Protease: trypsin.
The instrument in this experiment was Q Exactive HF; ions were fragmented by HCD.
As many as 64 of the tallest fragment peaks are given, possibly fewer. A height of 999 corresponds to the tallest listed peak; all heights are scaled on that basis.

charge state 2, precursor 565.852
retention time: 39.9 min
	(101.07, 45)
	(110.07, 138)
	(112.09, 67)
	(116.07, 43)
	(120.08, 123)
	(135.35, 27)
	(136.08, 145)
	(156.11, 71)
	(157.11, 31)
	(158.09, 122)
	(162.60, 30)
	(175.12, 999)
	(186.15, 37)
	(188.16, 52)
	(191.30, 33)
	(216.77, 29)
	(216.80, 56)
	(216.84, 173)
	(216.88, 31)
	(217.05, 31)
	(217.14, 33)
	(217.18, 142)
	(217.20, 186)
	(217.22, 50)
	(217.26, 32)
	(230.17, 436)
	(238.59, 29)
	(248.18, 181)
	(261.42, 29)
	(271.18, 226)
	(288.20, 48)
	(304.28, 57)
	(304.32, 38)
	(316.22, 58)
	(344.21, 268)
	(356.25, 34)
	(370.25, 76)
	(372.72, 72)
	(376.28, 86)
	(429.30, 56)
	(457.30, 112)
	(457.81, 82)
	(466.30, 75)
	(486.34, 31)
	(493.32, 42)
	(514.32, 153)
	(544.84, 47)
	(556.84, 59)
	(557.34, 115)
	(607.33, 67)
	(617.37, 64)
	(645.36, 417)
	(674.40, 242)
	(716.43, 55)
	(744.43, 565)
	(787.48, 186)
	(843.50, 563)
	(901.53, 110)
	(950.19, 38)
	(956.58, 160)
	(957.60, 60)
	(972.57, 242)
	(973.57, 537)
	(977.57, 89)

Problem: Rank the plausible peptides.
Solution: (+229.16)-NIGMVVIR (confident)

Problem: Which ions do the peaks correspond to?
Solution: y(1) 175.12, b(5) 744.43, b(6) 843.50, cleaved tag 230.17, b(4) 645.36, b(1) 344.21, y(6) 674.40, y(2)-17 271.18, y(7) 787.48, b(7) 956.58, b(3) 514.32, y(1)-17 158.09, parent-17^2 557.34, b(2) 457.30, y(3)-17 370.25, immonium R-17 112.09, parent-18^2 556.84, a(1) 316.22, a(2) 429.30, a(5) 716.43, y(2) 288.20, y(1)-18 157.11, y(4) 486.34